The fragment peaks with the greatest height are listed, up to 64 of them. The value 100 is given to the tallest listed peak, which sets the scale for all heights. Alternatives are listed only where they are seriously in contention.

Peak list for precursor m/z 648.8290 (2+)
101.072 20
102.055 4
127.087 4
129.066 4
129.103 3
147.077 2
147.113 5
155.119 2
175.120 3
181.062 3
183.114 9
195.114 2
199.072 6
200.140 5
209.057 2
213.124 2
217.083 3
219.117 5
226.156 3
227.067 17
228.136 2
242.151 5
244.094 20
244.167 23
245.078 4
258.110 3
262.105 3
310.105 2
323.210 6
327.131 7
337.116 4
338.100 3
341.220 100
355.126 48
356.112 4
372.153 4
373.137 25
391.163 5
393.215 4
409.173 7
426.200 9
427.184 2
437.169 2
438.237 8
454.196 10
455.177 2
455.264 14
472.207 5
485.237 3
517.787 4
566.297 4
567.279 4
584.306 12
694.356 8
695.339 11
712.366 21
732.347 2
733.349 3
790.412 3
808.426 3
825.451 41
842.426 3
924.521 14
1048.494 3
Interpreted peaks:
147.113 y1 +K
244.167 y2 +P
341.220 y3 +P
455.264 y4 +N
584.306 y5 +Q[Deamidated]
712.366 y6 +Q
825.451 y7 +L
924.521 y8 +V
245.078 b2 +ED
373.137 b3 +Q
472.207 b4 +V
129.103 y1-18
226.156 y2-18
323.210 y3-18
438.237 y4-17
808.426 y7-17
227.067 b2-18
355.126 b3-18
356.112 b3-17
454.196 b4-18
455.177 b4-17
567.279 b5-18
695.339 b6-18
102.055 a1
217.083 a2
195.114 int. PP
200.140 int. QV-28
228.136 int. QV
242.151 int. LQ
244.094 int. DQ
258.110 int. QQ[Deamidated]
372.153 int. QQ[Deamidated]N
485.237 int. LQQ[Deamidated]N
101.072 imm Q
Peptide candidates:
#1 EDQVLQQ[Deamidated]NPPK (0.90)
#2 EDQVLQ[Deamidated]QNPPK (0.10)
Positional isomers that this scan does not fully resolve.
Molecular formula: C55H89N15O21
Theoretical neutral mass: 1295.6357 Da
Mass error: +5.9 ppm
Bonds covered: 9 of 10
Residues whose order the peaks leave open: E1-D2

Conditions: Sample source (organism): Homo sapiens. The sample: clinical group: histologically normal; time: adult; material: heart; extract: basic reversed-phase peptide fractionation; method: basic reversed-phase fractionation, LTQ Orbitrap Velos; fraction: 19. Enzyme used for proteolysis: trypsin. MS2 fragmentation method: HCD.